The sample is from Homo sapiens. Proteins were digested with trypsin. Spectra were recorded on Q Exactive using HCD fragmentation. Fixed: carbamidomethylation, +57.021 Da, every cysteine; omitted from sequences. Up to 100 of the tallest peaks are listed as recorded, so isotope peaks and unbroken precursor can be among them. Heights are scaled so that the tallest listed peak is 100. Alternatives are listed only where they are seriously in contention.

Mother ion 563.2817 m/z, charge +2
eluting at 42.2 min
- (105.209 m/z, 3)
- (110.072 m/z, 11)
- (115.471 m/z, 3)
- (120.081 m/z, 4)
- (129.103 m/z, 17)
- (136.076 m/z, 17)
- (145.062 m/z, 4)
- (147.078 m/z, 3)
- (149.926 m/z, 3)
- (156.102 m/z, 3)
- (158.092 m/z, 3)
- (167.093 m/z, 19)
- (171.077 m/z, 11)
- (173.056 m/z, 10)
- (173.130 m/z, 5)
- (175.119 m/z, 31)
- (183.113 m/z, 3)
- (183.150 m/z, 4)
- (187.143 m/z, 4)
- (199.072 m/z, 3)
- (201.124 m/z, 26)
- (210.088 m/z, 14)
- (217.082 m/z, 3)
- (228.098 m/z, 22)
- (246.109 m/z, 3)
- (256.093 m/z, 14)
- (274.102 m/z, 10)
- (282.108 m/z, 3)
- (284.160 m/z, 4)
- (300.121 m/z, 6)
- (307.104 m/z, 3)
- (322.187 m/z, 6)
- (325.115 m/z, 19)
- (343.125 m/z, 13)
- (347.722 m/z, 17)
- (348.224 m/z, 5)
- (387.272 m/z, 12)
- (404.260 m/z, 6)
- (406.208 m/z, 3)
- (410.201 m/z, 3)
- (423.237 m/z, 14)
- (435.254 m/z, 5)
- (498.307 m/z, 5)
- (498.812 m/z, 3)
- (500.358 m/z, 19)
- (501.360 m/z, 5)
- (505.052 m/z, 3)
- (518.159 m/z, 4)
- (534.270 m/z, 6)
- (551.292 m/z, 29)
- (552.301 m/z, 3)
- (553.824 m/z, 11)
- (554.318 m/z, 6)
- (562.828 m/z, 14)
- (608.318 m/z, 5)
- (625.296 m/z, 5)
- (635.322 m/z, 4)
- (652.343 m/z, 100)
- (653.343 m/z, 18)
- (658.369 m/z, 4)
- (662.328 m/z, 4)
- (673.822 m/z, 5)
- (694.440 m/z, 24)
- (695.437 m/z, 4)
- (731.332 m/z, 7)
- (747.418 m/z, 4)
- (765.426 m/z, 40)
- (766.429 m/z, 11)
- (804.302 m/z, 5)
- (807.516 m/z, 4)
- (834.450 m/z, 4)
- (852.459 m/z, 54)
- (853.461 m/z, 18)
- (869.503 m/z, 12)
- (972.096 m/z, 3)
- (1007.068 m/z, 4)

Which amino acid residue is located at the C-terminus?
That is arginine (R).

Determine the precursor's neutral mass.
Using (m/z − 1.00728) × 2, the mass is 1124.549 Da.

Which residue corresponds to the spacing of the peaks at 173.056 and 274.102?
The residue mass of threonine (T) is 101.048, which matches the gap of 101.046.

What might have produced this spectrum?
DGTSLTQTFR
Confidence: very strong

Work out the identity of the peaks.
- y5, 652.343
- y7, 852.459
- y6, 765.426
- y1, 175.119
- y4, 551.292
- SL internal, 201.124
- y5 isotope, 653.343
- y7 isotope, 853.461
- y3, 423.237
- b3-H2O, 256.093
- b4-H2O, 343.125
- y6 isotope, 766.429
- b2, 173.056
- b3, 274.102
- y2, 322.187
- y4-NH3, 534.270
- SL-CO internal, 173.130
- imm(F), 120.081
- y7-H2O, 834.450
- y6-H2O, 747.418
- a2, 145.062
- y5-NH3, 635.322
- y1-NH3, 158.092
- SL-H2O internal, 183.113
- y3-NH3, 406.208
- a3, 246.109

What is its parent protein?
UBX domain-containing protein 1 (UBXN1, Q04323), residues 222 to 231.

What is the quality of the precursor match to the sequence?
Error in ppm: +2.3 (calculated m/z 563.2804).

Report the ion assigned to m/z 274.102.
m/z: 274.102 | Ion: b3 | Description: the first 3 residues (DGT), charge 1+